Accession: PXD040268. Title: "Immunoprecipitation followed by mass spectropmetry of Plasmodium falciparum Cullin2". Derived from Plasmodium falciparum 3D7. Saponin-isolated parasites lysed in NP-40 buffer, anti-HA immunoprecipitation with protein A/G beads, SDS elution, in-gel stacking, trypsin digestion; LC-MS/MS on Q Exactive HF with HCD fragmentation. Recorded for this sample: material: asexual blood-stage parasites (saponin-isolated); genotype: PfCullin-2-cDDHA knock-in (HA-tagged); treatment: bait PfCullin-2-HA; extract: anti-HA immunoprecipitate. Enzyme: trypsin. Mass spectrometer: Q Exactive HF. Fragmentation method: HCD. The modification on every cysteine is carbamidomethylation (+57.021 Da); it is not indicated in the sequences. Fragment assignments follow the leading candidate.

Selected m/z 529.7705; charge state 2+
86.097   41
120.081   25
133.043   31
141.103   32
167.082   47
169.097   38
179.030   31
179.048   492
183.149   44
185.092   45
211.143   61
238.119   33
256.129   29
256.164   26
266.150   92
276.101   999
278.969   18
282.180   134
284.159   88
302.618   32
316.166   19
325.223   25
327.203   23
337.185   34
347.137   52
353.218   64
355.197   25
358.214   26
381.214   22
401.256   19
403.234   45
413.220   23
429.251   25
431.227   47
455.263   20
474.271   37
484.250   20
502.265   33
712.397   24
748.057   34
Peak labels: 179.048: y1 +C, 276.101: y2 +P, 347.137: y3 +A, 169.097: b2 +AP, 256.129: b3 +S, 355.197: b4 +V, 502.265: b5 +F, 712.397: b7 +PL, 238.119: b3-H2O, 337.185: b4-H2O, 484.250: b5-H2O, 141.103: a2, 327.203: a4, 474.271: a5, 167.082: int(PS-H2O), 183.149: int(PL-CO), 185.092: int(PS), 211.143: int(PL), 266.150: int(PSV-H2O), 282.180: int(PLA), 284.159: int(PSV), 358.214: int(FPL), 429.251: int(FPLA), 431.227: int(PSVF), 86.097: Imm-L/I, 120.081: Imm-F, 133.043: Imm-C(cam)
Candidate: APSVFPLAPC
Conf.: 0.99
Monoisotopic mass: 1057.5267 Da
Mass error: -0.2 ppm
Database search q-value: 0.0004
Peptide ends: one end was not made by the enzyme